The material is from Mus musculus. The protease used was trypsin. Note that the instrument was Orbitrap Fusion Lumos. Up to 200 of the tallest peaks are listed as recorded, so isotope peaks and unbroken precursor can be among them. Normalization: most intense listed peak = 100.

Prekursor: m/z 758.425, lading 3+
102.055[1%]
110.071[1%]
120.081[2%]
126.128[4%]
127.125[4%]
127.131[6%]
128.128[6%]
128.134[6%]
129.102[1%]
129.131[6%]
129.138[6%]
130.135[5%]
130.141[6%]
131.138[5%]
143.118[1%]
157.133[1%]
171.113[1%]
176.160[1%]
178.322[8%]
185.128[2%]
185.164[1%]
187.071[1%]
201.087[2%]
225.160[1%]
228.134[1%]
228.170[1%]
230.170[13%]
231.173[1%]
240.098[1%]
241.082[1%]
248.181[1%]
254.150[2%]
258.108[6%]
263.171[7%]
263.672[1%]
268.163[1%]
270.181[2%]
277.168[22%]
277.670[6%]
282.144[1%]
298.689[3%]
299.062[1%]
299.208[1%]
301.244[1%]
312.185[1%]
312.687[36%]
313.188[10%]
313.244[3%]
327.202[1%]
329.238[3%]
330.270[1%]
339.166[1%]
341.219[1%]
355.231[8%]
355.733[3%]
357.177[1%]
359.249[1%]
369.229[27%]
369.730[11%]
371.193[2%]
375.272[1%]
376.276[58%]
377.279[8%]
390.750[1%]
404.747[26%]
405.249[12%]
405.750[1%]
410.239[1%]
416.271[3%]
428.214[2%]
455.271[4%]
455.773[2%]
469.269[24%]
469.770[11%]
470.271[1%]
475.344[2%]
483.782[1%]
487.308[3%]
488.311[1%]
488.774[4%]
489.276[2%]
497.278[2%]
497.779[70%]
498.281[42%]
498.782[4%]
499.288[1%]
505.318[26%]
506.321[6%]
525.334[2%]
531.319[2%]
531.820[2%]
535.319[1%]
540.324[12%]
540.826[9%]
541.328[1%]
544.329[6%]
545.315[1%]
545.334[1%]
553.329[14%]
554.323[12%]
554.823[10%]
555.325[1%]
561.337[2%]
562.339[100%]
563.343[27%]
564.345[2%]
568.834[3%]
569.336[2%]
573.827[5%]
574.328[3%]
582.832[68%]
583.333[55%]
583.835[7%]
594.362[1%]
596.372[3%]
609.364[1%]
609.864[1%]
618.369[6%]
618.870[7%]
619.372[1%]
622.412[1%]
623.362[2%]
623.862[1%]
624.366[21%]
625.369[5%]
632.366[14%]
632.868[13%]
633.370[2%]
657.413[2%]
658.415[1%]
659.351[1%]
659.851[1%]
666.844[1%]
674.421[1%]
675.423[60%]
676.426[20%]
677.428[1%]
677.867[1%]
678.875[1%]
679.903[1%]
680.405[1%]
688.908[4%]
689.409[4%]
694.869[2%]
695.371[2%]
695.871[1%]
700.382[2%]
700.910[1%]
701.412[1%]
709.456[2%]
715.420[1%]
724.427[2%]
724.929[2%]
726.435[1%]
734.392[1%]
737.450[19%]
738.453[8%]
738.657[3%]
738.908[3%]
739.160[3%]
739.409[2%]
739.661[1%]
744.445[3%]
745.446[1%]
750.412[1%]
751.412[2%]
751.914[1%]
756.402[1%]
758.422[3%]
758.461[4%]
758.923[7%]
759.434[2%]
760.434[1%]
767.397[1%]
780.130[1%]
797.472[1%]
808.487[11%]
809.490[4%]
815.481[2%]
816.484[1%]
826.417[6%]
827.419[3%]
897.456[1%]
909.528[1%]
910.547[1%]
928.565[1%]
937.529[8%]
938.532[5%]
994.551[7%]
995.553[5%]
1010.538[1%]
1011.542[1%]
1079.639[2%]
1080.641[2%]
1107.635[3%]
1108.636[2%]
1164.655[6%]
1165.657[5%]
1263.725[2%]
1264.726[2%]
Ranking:
1. [TMT6plex]-VSHALAEGLGVIAC[Trioxidation]IGEK[TMT6plex] | fairly confident, 90%
Modified residues: a TMT 6/10/11-plex tag on the N-terminus, trioxidation on C14 and a TMT 6/10/11-plex tag on K18
Calculated mass: 2272.2503 Da
Share of listed intensity explained: 86%
Backbone bonds with an ion: 17 of 17
Organism: Mus musculus
Measured neutral mass: 2272.253 Da
Peak assignments: 376.276 = y1, 505.318 = y2, 562.339 = y3, 675.423 = y4, 826.417 = y5, 897.456 = y6, 1010.538 = y7, 329.238 = b1, 416.271 = b2, 553.329 = b3, 277.168 = b3++, 624.366 = b4, 312.687 = b4++, 737.450 = b5, 369.229 = b5++, 808.487 = b6, 404.747 = b6++, 937.529 = b7, 469.269 = b7++, 994.551 = b8, 497.779 = b8++, 1107.635 = b9, 554.323 = b9++, 1164.655 = b10, 582.832 = b10++, 1263.725 = b11, 632.366 = b11++, 688.908 = b12++, 724.427 = b13++, 359.249 = y1-NH3, 487.308 = y2-H2O, 544.329 = y3-H2O, 545.315 = y3-NH3, 657.413 = y4-H2O, 535.319 = b3-H2O, 268.163 = b3-H2O++, 488.774 = b8-H2O++, 573.827 = b10-H2O++, 623.362 = b11-H2O++, 679.903 = b12-H2O++, 715.420 = b13-H2O++, 301.244 = a1, 525.334 = a3, 596.372 = a4, 709.456 = a5, 1079.639 = a9, 758.422 = p+++, 143.118 = internal GL-CO, 157.133 = internal AL-CO, 171.113 = internal GL, 185.128 = internal AL, 187.071 = internal EG, 201.087 = internal AE, 228.134 = internal GLG, 240.098 = internal AEG-H2O, 258.108 = internal AEG, 270.181 = internal LGV, 327.202 = internal GLGV, 341.219 = internal GVIA, 357.177 = internal EGLG, 371.193 = internal LAEG, 102.055 = imm. E, 110.071 = imm. H, 230.170 = intact tag, 126.128 = reporter, 127.125 = reporter, 127.131 = reporter, 128.128 = reporter, 128.134 = reporter, 129.131 = reporter, 129.138 = reporter, 130.135 = reporter, 130.141 = reporter, 131.138 = reporter, 231.173 = intact tag isotope, 277.670 = b3++ isotope, 313.188 = b4++ isotope, 369.730 = b5++ isotope, 377.279 = y1 isotope, 405.249 = b6++ isotope, 405.750 = b6++ 2nd isotope, 469.770 = b7++ isotope, 470.271 = b7++ 2nd isotope, 488.311 = y2-H2O isotope, 489.276 = b8-H2O++ isotope, 498.281 = b8++ isotope, 498.782 = b8++ 2nd isotope, 499.288 = b8++ 3rd isotope, 506.321 = y2 isotope, 545.334 = y3-H2O isotope, 554.823 = b9++ isotope, 555.325 = b9++ 2nd isotope, 563.343 = y3 isotope, 564.345 = y3 2nd isotope, 574.328 = b10-H2O++ isotope, 583.333 = b10++ isotope, 583.835 = b10++ 2nd isotope, 623.862 = b11-H2O++ isotope, 625.369 = b4 isotope, 632.868 = b11++ isotope, 633.370 = b11++ 2nd isotope, 658.415 = y4-H2O isotope, 676.426 = y4 isotope, 677.428 = y4 2nd isotope, 680.405 = b12-H2O++ isotope, 689.409 = b12++ isotope, 724.929 = b13++ isotope, 738.453 = b5 isotope, 809.490 = b6 isotope, 827.419 = y5 isotope, 938.532 = b7 isotope, 995.553 = b8 isotope, 1011.542 = y7 isotope, 1080.641 = a9 isotope, 1108.636 = b9 isotope, 1165.657 = b10 isotope, 1264.726 = b11 isotope